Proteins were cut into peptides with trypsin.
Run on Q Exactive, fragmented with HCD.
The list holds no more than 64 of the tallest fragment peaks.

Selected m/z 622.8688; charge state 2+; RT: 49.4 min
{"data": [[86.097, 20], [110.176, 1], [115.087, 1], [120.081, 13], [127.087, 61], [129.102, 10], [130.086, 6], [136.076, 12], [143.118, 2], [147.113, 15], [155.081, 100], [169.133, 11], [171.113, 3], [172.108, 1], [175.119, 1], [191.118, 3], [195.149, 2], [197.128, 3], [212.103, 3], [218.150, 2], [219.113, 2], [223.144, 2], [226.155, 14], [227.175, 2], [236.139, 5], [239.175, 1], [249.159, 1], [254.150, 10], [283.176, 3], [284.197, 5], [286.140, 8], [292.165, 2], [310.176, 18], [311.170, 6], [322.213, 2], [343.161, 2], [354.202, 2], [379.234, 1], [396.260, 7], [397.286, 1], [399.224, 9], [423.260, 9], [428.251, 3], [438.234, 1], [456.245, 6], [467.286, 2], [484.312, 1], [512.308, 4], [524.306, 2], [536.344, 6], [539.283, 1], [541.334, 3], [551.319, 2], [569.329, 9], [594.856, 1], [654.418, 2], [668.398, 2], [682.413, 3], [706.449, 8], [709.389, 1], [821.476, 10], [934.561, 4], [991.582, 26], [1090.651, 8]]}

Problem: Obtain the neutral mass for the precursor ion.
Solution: It comes to 1243.723 Da, via (m/z − 1.00728) × 2.

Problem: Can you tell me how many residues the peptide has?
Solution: 12 residues in total.

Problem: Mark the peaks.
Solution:
y1: 147.113
y2: 310.176
y3: 423.260
y4: 536.344
y6: 706.449
y7: 821.476
y8: 934.561
y9: 991.582
y10: 1090.651
b2: 155.081
b3: 254.150
b4: 311.170
b6: 539.283
b8: 709.389
y1-H2O: 129.102
y1-NH3: 130.086
y2-H2O: 292.165
b3-H2O: 236.139
a2: 127.087
a3: 226.155
a4: 283.176
internal-GL-CO: 143.118
internal-PV-CO: 169.133
internal-GL: 171.113
internal-PV: 197.128
internal-LL: 227.175
internal-GLL: 284.197
internal-GLD: 286.140
internal-GLDG: 343.161
internal-LDGL: 399.224
immonium L/I: 86.097
immonium Y: 136.076

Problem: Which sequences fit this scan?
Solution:
  GPVGLDGLLIYK | almost certain